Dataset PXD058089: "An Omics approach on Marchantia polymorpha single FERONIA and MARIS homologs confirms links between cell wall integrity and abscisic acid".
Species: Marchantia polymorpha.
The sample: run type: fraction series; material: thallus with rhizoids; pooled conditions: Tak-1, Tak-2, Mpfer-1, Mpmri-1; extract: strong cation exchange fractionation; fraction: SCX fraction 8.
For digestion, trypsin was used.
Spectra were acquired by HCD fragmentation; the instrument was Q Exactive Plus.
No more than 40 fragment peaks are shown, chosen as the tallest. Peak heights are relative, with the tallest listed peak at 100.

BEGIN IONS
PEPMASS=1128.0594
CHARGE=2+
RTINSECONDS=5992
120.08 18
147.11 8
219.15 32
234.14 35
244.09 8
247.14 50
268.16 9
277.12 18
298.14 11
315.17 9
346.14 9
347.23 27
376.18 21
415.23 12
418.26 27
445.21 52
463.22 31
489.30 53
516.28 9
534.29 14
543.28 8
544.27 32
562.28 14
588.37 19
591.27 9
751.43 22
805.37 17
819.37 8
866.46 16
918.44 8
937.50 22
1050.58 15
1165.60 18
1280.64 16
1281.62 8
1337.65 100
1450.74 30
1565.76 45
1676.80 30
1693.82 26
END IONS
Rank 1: VFESVQDLGDDLADYVAALSK
Chance of being right: 0.99
Precursor mass error: +1.7 ppm | Cleavages seen: 19 of 20 | Organism: Marchantia polymorpha | Observed mass: 2254.104 Da | Order not fixed by the main ion series: V1-F2
Matched peaks: [(120.08, "imm(F)"), (147.11, "y1"), (219.15, "a2"), (234.14, "y2"), (244.09, "int QD"), (247.14, "b2"), (277.12, "int FE"), (315.17, "int SVQ"), (347.23, "y3"), (376.18, "b3"), (418.26, "y4"), (445.21, "b4-H2O"), (463.22, "b4"), (489.30, "y5"), (534.29, "a5"), (544.27, "b5-H2O"), (562.28, "b5"), (588.37, "y6"), (751.43, "y7"), (805.37, "b7"), (866.46, "y8"), (937.50, "y9"), (1050.58, "y10"), (1165.60, "y11"), (1280.64, "y12"), (1337.65, "y13"), (1450.74, "y14"), (1565.76, "y15"), (1676.80, "y16-NH3"), (1693.82, "y16")]